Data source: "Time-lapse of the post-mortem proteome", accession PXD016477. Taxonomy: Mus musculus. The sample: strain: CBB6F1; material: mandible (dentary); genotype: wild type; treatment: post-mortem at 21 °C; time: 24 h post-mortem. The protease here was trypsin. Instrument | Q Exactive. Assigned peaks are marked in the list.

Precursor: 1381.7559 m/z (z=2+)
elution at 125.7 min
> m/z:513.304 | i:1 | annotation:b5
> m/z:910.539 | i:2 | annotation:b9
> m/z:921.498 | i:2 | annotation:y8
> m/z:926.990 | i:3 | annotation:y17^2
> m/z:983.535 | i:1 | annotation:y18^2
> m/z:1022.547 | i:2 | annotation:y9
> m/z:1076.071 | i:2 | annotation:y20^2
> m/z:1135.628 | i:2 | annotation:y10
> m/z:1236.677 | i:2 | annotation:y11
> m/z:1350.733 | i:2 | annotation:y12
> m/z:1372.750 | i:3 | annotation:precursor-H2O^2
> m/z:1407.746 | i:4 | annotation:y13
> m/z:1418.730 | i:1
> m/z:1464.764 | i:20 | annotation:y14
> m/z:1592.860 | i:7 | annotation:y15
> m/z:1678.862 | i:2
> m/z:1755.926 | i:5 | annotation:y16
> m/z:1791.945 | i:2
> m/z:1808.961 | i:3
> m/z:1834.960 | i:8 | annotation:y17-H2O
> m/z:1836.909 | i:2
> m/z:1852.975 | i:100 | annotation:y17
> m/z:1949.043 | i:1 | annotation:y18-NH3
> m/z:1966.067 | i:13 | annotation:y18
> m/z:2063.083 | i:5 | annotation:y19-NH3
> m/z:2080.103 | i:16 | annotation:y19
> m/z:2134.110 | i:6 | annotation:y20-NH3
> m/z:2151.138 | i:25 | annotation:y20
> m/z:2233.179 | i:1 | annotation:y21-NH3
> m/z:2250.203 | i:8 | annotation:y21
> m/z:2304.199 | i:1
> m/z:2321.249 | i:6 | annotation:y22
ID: SLLQAVANLPYKGGNTLTGMALNFIR (99%)
Molecular formula: C124H204N34O35S
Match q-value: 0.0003
Protein's organism: Mus musculus
Order not shown by the fragments: S1-Q4, G19-R26